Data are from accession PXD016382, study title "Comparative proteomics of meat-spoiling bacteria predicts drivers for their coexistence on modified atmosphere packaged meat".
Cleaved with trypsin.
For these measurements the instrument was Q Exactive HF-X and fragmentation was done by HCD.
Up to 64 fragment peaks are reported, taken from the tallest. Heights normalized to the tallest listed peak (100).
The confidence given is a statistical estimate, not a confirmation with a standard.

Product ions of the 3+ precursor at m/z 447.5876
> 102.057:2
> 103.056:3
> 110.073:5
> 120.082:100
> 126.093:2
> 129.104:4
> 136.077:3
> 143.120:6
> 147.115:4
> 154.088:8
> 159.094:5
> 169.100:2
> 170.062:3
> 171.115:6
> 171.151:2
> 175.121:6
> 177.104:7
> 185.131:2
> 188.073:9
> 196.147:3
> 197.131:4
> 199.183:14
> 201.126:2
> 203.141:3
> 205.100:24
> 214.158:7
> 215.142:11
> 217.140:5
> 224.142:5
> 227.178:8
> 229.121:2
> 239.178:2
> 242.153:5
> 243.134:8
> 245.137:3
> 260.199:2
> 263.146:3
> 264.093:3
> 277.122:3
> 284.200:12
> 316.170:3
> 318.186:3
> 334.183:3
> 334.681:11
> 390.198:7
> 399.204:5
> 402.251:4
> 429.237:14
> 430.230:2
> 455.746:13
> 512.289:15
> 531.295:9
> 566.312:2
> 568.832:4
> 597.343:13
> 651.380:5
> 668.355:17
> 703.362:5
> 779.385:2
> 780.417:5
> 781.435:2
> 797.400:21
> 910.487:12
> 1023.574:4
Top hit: FGLLIEHENIR
Posterior probability: 99%
Modifications: none | Calculated mass: 1339.7248 Da | Precursor mass error: +12.0 ppm | Intensity explained: 67% | Cleavages seen: 9 of 10 | Residues the ladder does not order: N9-I10
Interpreted peaks:
m/z 102.057: immonium E
m/z 110.073: immonium H
m/z 120.082: immonium F
m/z 143.120: internal GL-CO
m/z 171.115: internal GL
m/z 175.121: y1
m/z 177.104: a2
m/z 199.183: internal LL-CO
m/z 205.100: b2
m/z 227.178: internal LL
m/z 284.200: internal GLL
m/z 318.186: b3
m/z 334.681: y5++
m/z 390.198: y6-H2O++
m/z 399.204: y6++
m/z 402.251: y3
m/z 455.746: y7++
m/z 512.289: y8++
m/z 531.295: y4
m/z 568.832: y9++
m/z 597.343: y10++
m/z 668.355: y5
m/z 779.385: y6-H2O
m/z 797.400: y6
m/z 910.487: y7
m/z 1023.574: y8